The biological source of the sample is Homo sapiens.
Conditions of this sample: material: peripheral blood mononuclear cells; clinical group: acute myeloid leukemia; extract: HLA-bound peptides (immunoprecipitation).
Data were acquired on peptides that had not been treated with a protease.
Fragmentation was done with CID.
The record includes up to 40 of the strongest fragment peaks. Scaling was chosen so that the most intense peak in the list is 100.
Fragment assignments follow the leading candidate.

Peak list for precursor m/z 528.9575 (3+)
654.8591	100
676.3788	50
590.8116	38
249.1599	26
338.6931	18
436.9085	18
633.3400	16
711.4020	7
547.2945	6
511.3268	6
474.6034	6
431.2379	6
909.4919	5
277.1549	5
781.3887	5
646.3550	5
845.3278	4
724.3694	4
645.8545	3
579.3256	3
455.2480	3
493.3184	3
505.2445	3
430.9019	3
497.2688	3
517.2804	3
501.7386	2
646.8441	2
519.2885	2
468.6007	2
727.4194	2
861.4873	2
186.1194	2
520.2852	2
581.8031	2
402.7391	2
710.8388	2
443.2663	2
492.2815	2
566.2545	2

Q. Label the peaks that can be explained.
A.
ion	m/z
y4	579.33
y5	676.38
y5²⁺	338.69
y6²⁺	402.74
y7	861.49
y9²⁺	547.29
y10²⁺	590.81
y11²⁺	654.86
y11³⁺	436.91
y12²⁺	711.40
y12³⁺	474.60
b2	277.15
b4	492.28
b6	724.37
b7	781.39
b8	909.49
b8²⁺	455.25
b11²⁺	645.85
y10-H2O²⁺	581.80
a2	249.16
b11²⁺ 13C	646.36

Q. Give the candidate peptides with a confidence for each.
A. {"YIKSTMGKPQRLY": "99%"}